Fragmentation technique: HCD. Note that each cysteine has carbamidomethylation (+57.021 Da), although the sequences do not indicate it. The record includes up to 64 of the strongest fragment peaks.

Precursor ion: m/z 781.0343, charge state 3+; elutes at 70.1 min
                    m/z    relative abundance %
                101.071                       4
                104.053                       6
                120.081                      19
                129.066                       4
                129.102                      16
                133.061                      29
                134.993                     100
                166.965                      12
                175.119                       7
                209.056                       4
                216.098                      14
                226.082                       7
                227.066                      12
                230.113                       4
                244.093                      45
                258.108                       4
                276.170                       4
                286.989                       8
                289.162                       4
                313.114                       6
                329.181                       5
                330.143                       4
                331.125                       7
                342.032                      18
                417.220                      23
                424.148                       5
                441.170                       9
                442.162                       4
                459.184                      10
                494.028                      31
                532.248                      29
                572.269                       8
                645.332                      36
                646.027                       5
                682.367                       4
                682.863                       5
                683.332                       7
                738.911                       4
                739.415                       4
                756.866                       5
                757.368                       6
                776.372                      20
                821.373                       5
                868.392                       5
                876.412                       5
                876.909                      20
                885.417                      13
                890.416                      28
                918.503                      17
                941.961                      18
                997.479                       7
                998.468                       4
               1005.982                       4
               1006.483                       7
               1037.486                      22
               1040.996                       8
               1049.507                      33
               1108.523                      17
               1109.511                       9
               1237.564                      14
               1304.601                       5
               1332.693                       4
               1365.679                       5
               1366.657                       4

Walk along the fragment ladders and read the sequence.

The precursor sits at m/z 781.0343 with charge 3+, so the neutral mass is 2340.081 Da.

Start at 19.018 (water plus a proton) and follow the y series from the C-terminus:
y1 175.119: +156.101 = R
y2 289.162: +114.043 = N
y3 417.220: +128.058 = Q
y4 532.248: +115.028 = D
y5 645.332: +113.084 = L/I
y6 776.372: +131.040 = M
y7 890.416: +114.044 = N
y8 1037.486: +147.070 = F
y9 1108.523: +71.037 = A
y10 1237.564: +129.041 = E
Interval from the last y ion to the full peptide (MH+): 1103.52 = an unassigned stretch

b series (read from the N-terminus; start 1.007, a proton):
b2 244.093: +243.086 = perhaps D + Q, or E + N, or G + W (order unknown)
b3 331.125: +87.032 = S
b4 459.184: +128.059 = Q
b5 572.269: +113.085 = L/I
b 1304.601: +732.332 = an unassigned stretch

Given the precursor mass, the b ion at 572.269 and the y ion at 1237.564 break bonds that are 532.26 apart: an unassigned stretch

Together the steps give [243.086 Da]SQL[532.26 Da]EAFNMLDQNR, with each open stretch written as its mass. Any L could be I.

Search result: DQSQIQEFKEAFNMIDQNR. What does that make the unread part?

243.086 = DQ (calculated 243.086)
532.26 = QEFK (calculated 532.265)
Calculated mass 2340.080 Da; observed 2340.081 Da.

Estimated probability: 99%
Peak labels:
101.071	imm. Q
104.053	imm. M
120.081	imm. F
175.119	y1
216.098	a2
226.082	b2-H2O
227.066	b2-NH3
230.113	int(QE-CO)
244.093	b2
258.108	int(QE)
276.170	int(FK)
289.162	y2
313.114	b3-H2O
329.181	int(SQI)
331.125	b3
417.220	y3
441.170	b4-H2O
442.162	b4-NH3
459.184	b4
532.248	y4
572.269	b5
645.332	y5
683.332	y11++
756.866	y12++
757.368	y12++ isotope
776.372	y6
876.412	y14-H2O++
876.909	y14-NH3++
885.417	y14++
890.416	y7
941.961	y15++
997.479	y16-NH3++
1005.982	y16++
1006.483	y16++ isotope
1037.486	y8
1040.996	y17-NH3++
1049.507	y17++
1108.523	y9
1237.564	y10
1304.601	b11